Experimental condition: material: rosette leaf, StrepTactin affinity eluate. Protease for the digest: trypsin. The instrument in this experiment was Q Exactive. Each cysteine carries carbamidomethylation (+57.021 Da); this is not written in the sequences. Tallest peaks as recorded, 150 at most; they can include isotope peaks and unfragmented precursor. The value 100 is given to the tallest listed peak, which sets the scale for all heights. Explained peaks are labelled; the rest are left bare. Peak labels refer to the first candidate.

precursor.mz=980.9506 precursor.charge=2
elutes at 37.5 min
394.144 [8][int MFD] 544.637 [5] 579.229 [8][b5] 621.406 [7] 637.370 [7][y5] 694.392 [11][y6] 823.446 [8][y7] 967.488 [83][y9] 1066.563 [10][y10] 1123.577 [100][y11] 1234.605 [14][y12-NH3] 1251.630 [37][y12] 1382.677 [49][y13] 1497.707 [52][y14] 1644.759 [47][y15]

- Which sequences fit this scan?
  GQMFDMQGVGSEGTTFLR, confident

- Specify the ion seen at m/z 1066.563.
  The ion y10 accounts for m/z 1066.563: the last 10 residues (VGSEGTTFLR), charge 1+.